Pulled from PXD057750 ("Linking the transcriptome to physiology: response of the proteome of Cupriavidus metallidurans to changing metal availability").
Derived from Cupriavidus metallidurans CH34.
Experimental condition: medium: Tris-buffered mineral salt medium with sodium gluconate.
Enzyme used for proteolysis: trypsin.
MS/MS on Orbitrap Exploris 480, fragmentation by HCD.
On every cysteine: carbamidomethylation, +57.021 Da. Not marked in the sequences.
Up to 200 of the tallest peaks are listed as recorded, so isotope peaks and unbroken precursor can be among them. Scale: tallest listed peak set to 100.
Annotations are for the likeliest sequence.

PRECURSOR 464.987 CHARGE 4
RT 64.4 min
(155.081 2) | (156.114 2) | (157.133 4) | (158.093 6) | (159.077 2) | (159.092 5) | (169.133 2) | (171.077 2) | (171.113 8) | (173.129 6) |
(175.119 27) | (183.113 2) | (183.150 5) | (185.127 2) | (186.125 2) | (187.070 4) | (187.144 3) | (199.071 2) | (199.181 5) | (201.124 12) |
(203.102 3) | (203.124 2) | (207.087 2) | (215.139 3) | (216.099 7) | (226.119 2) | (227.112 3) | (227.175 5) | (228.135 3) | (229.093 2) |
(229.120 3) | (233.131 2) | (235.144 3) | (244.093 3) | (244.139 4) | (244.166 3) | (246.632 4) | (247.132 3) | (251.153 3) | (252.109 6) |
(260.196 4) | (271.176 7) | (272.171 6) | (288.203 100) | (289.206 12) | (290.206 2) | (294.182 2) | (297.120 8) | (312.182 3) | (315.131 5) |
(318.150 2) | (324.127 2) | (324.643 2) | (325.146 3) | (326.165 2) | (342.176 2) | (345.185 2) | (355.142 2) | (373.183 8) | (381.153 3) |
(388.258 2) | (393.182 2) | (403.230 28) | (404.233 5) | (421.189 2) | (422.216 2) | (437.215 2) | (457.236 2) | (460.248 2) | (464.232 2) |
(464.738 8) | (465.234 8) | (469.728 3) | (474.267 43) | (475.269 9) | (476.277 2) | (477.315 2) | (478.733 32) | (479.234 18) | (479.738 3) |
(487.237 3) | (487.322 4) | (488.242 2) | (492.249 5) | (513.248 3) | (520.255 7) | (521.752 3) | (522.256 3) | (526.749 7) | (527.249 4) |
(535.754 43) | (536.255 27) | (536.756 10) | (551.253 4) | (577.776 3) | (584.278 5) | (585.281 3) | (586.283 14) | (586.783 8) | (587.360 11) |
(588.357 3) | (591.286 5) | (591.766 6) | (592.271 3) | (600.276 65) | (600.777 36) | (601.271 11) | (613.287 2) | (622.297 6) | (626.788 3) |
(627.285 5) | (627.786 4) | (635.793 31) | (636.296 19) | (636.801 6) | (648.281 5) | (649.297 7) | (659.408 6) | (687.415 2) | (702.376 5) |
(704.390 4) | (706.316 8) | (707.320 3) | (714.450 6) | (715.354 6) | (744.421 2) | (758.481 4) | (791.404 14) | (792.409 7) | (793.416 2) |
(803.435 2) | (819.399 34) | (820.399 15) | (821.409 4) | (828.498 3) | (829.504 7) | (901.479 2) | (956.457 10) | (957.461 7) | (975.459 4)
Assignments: 175.119 (y1 +R), 288.203 (y2 +L), 403.230 (y3 +D), 474.267 (y4 +A), 294.182 (y5^2 +L), 901.479 (y8 +NEA), 244.139 (b2 +SR), 373.183 (b3 +E), 520.255 (b4 +F), 649.297 (b5 +E), 706.316 (b6 +G), 819.399 (b7 +I), 956.457 (b8 +H), 478.733 (b8^2), 535.754 (b9^2 +N), 600.276 (b10^2 +E), 635.793 (b11^2 +A), 158.093 (y1-NH3), 271.176 (y2-NH3), 457.236 (y4-NH3), 227.112 (b2-NH3), 469.728 (b8-H2O^2), 526.749 (b9-H2O^2), 591.766 (b10-NH3^2), 626.788 (b11-H2O^2), 627.285 (b11-NH3^2), 345.185 (a3), 791.404 (a7), 157.133 (internal-AL-CO), 159.077 (internal-EG-CO), 171.113 (internal-GI), 185.127 (internal-AL), 187.070 (internal-EG), 201.124 (internal-DL-CO), 216.099 (internal-NE-CO), 229.120 (internal-DL), 244.093 (internal-NE), 251.153 (internal-IH), 252.109 (internal-HN), 297.120 (internal-NEA-H2O), 315.131 (internal-NEA), 381.153 (internal-HNE), 422.216 (internal-GIHN), 437.215 (internal-EGIH), 289.206 (y2 13C), 290.206 (y2 13C2), 404.233 (y3 13C), 475.269 (y4 13C), 476.277 (y4 13C2), 479.234 (b8^2 13C), 479.738 (b8^2 13C2), 527.249 (b9-H2O^2 13C), 536.255 (b9^2 13C), 536.756 (b9^2 13C2), 592.271 (b10-NH3^2 13C), 600.777 (b10^2 13C), 627.786 (b11-NH3^2 13C), 636.296 (b11^2 13C), 636.801 (b11^2 13C2), 707.320 (b6 13C), 792.409 (a7 13C), 793.416 (a7 13C2), 820.399 (b7 13C), 821.409 (b7 13C2), 957.461 (b8 13C)
Ranked matches: {"SREFEGIHNEALADLR": "firm"}
Chemical formula: C79H125N25O27; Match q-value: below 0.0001; Species: Cupriavidus metallidurans; Neutral mass: 1855.919 Da